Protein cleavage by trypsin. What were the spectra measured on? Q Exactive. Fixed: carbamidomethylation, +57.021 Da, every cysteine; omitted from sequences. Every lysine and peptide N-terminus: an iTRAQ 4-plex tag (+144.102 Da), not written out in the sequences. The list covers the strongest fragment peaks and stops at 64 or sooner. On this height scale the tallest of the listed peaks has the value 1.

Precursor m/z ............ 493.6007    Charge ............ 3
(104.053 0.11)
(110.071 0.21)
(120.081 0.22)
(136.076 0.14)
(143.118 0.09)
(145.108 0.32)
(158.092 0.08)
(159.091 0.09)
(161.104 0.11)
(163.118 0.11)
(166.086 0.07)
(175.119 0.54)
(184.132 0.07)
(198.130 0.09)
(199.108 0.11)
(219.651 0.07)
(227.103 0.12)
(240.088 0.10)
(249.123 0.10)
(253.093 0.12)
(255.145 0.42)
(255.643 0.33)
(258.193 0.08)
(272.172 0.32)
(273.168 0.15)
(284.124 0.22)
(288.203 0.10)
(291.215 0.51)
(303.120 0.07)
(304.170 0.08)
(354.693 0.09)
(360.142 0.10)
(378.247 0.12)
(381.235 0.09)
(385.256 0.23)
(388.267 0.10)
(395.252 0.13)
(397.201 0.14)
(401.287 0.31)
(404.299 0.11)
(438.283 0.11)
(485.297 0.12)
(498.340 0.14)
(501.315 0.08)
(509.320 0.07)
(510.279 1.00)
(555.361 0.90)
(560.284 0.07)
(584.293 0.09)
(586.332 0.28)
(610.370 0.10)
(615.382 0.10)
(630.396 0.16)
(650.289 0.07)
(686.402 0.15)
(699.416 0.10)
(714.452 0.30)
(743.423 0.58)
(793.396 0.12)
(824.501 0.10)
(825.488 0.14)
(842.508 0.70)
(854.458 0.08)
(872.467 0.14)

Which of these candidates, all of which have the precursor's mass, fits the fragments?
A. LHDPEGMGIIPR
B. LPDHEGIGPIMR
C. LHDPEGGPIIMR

LHDPEGMGIIPR, listed as A. Looking at matched b and y ions, we get 16 for A, 8 for B and 12 for C.

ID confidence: 0.99
Marked peaks: 104.05 immonium M; 110.07 immonium H; 145.11 intact tag; 158.09 y1-17; 175.12 y1; 198.13 b2^2; 199.11 int. PE-28; 227.10 int. PE; 253.09 int. HD; 255.15 y2-17; 255.64 b3^2; 258.19 b1; 272.17 y2; 284.12 int. PEG; 304.17 b4^2; 385.26 y3; 395.25 b2; 397.20 b6^2; 498.34 y4; 510.28 b3; 555.36 y5; 686.40 y6; 743.42 y7; 793.40 b6; 854.46 y8-18; 872.47 y8